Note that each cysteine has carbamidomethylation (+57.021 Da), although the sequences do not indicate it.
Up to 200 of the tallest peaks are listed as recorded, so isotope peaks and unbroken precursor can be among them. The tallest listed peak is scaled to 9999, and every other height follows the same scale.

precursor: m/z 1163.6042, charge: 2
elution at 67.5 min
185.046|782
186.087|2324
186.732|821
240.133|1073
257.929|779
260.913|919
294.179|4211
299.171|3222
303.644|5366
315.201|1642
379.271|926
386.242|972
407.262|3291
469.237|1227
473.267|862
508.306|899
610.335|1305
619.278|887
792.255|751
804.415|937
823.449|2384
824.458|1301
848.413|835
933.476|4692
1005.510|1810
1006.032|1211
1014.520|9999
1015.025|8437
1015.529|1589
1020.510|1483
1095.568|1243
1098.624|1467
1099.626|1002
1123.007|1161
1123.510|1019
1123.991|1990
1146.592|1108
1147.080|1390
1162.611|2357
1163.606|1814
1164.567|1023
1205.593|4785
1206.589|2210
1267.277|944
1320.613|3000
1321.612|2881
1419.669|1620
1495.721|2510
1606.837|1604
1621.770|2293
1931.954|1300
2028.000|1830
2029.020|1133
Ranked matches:
  NALPPVLTTVN[Deamidated]GQSPPEHSAPAK - 99%
Modifications: deamidation on N11
Chemical formula: C102H164N28O34
Mass error: -1.1 ppm
Cleavages seen: 12 of 22
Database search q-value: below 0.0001
Protein match: La-related protein 1 (LARP1, Q6PKG0)
Protein positions: 130-152
Precursor neutral mass: 2325.194 Da
Explained peaks: 315.20 y3, 386.24 y4, 473.27 y5, 610.34 y6, 933.48 y9, 1020.51 y10, 1205.59 y12, 1320.61 y13, 1419.67 y14, 1621.77 y16, 2028.00 y20, 1014.52 y20^2, 186.09 b2, 299.17 b3, 1005.51 y20-H2O^2, 1163.61 p^2, 240.13 APA internal, 294.18 PPV internal, 407.26 LPPV internal, 619.28 PPEHSA internal, 1015.03 y20^2 M+1, 1015.53 y20^2 M+2, 1206.59 y12 M+1, 1321.61 y13 M+1, 2029.02 y20 M+1

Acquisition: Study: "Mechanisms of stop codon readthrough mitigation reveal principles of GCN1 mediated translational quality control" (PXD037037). Organisms in this study: Caenorhabditis elegans and Homo sapiens. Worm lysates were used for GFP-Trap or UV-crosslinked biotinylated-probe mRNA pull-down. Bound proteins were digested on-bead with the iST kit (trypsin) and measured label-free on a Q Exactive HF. Cleaved with trypsin. Setup: Q Exactive HF, HCD.